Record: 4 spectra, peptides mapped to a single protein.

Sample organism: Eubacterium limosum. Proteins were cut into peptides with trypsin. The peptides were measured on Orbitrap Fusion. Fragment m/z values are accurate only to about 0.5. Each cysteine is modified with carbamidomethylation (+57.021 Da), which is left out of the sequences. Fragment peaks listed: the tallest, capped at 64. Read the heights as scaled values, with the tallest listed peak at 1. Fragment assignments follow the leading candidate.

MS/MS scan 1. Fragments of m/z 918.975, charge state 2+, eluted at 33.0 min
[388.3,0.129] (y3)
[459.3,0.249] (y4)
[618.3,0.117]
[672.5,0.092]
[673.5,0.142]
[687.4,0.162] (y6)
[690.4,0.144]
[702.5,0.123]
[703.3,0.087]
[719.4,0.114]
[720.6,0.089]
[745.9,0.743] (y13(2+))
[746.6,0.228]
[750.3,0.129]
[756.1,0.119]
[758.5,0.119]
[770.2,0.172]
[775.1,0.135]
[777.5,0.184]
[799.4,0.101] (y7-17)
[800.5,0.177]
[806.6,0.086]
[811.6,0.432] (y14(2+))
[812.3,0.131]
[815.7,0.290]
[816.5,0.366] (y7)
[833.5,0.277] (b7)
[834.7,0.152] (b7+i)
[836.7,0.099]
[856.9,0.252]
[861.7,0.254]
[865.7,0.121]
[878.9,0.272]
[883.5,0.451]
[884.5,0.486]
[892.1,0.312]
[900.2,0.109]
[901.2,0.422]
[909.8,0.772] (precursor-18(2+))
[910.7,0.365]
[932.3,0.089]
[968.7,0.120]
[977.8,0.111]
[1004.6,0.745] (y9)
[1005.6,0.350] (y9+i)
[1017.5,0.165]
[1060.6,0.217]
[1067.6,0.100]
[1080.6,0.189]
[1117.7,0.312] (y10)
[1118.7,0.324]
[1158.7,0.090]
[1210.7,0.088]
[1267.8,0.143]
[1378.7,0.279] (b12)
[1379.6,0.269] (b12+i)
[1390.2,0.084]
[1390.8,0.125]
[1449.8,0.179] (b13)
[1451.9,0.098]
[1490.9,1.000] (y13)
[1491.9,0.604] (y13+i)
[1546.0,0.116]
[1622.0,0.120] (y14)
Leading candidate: NTMPYLISTEEVALQK - 99%

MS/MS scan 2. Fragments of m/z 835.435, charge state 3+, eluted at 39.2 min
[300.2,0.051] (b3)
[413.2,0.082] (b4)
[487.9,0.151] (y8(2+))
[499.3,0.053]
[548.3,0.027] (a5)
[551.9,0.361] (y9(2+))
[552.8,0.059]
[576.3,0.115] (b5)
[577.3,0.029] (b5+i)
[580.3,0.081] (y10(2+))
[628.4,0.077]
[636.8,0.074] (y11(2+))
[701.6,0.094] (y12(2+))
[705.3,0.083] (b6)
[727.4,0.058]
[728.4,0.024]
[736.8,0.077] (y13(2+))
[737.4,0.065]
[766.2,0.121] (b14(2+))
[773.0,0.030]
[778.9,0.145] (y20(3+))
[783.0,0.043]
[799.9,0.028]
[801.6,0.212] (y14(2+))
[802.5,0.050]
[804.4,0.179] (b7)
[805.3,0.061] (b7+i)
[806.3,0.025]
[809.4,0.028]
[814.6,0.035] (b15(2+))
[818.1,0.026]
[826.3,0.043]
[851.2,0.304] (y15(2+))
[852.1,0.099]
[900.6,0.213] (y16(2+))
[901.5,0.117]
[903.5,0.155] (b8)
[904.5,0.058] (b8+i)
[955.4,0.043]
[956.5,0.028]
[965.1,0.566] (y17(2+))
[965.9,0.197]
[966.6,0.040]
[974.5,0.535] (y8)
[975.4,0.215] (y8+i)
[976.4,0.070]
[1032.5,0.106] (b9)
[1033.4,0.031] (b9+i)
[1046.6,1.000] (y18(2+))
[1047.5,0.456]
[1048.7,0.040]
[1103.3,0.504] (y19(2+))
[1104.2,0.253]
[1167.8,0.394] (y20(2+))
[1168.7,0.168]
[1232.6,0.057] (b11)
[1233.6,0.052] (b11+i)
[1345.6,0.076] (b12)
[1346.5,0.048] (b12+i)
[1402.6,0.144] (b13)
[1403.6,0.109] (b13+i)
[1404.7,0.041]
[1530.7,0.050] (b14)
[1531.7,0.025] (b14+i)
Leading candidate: GLELYEVVEAEIGKPDLEMIEK - 99%

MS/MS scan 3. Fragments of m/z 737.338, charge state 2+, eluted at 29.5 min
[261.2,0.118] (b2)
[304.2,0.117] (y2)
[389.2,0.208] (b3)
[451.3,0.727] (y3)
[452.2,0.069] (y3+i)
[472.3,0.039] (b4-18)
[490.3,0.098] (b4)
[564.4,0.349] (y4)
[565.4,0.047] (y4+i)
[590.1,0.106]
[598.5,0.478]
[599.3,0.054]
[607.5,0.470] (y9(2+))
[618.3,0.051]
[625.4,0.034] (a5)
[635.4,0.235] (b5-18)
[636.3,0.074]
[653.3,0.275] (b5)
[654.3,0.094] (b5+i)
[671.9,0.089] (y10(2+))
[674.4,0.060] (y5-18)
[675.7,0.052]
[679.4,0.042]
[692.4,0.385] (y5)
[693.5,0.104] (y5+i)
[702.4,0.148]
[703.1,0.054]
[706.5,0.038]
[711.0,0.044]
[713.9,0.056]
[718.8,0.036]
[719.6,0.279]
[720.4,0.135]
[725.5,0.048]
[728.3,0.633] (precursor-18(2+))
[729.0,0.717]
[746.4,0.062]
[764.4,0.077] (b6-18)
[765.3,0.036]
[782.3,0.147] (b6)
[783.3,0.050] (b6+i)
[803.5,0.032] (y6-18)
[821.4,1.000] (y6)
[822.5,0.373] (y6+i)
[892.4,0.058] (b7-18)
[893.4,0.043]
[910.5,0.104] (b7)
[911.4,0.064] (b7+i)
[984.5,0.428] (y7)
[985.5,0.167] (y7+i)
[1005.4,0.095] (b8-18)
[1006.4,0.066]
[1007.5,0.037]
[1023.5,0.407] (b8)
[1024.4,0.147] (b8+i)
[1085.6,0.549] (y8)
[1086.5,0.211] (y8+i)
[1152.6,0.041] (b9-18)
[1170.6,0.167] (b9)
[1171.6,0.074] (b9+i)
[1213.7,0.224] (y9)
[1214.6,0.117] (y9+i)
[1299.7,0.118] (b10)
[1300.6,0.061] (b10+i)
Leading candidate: MEQTYEQIFER - 99%

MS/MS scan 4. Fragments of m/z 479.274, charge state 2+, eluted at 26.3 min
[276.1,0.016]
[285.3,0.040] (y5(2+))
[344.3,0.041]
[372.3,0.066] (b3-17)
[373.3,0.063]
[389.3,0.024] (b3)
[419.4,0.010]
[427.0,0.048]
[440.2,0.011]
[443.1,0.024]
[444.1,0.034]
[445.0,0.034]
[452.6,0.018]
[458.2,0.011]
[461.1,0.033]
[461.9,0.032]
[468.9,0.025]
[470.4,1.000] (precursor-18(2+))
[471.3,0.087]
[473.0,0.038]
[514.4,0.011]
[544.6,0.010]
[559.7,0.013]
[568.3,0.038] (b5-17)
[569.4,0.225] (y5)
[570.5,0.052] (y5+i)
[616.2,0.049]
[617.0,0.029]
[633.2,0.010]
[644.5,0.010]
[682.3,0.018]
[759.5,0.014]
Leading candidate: QFIPVPEK - 90%

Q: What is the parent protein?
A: CRISPR-associated protein Csh1 (B2M23_03885, A0AAC9QSA1).

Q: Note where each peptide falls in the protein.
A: GLELYEVVEAEIGKPDLEMIEK (130-151), NTMPYLISTEEVALQK (237-252), QFIPVPEK (325-332), MEQTYEQIFER (446-456).

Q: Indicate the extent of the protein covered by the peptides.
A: Coverage by residue: 57 of 579 (10%).